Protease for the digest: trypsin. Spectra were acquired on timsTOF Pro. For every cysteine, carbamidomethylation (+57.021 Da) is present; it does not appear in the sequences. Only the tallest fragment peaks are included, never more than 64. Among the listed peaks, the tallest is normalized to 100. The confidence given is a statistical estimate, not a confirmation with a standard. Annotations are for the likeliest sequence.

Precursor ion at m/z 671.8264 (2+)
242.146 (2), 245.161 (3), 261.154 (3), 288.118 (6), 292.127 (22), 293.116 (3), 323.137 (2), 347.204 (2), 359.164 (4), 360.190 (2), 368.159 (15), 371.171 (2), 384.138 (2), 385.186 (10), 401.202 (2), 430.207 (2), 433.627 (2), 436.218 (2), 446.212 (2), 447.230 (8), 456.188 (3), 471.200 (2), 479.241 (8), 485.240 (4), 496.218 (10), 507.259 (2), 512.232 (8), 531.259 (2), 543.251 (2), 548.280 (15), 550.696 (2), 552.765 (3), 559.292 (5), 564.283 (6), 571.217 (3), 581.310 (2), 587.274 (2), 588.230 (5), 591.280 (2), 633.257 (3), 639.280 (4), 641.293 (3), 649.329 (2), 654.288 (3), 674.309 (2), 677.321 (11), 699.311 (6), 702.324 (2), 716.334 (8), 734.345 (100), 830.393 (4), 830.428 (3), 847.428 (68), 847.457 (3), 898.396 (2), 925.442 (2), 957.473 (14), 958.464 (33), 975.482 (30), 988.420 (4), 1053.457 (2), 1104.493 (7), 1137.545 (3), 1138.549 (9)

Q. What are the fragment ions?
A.
| m/z | ion |
|---|---|
| 261.154 | y2 +NK |
| 447.230 | y3 +W |
| 548.280 | y4 +T |
| 677.321 | y5 +E |
| 734.345 | y6 +G |
| 847.428 | y7 +I |
| 975.482 | y8 +Q |
| 1138.549 | y9 +Y |
| 368.159 | b3 +GFY |
| 496.218 | b4 +Q |
| 430.207 | y3-NH3 |
| 531.259 | y4-NH3 |
| 716.334 | y6-H2O |
| 359.164 | y6-NH3++ |
| 830.393 | y7-NH3 |
| 957.473 | y8-H2O |
| 958.464 | y8-NH3 |
| 479.241 | y8-H2O++ |
| 242.146 | internal-QI |
| 288.118 | internal-GET |
| 292.127 | internal-YQ |
| 401.202 | internal-IGET |

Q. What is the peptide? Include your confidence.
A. {"GFYQIGETWNK": "99%"}